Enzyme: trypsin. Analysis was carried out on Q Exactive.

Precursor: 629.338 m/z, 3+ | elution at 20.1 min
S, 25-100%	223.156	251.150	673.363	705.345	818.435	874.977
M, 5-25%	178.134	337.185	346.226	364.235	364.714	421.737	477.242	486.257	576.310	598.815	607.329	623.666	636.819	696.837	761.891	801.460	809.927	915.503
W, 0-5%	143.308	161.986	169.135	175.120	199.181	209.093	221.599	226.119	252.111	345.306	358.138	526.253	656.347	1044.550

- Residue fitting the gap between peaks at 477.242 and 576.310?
  Difference 99.068, in line with valine (V) (residue mass 99.068).

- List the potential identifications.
  HIILHNNENKPVTNSR, confident, 99%

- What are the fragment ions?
  175.120  y1
223.156  a2
251.150  b2
252.111  internal-HN
337.185  y6²⁺
346.226  b3-H2O
358.138  internal-NNE
364.235  b3
364.714  b6²⁺
421.737  b7²⁺
477.242  y4
486.257  b8²⁺
576.310  y5
598.815  b10-NH3²⁺
607.329  b10²⁺
623.666  prec-NH3³⁺
636.819  y11²⁺
673.363  y6
696.837  y12-NH3²⁺
705.345  y12²⁺
761.891  y13²⁺
801.460  y7
809.927  y14-NH3²⁺
818.435  y14²⁺
874.977  y15²⁺
915.503  y8
1044.550  y9

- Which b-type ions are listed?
  b2, b3, b6, b7, b8 and b10.

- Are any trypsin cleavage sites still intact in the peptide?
  Missed sites: 0.

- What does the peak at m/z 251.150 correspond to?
  That peak, m/z 251.150, is b2: the first 2 residues (HI), charge 1+.

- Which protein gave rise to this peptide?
  (thale cress) hypothetical protein (AT9943_LOCUS11292, A0A7G2EJ78), residues 1441 to 1456; number of other genes with the same peptide: 6.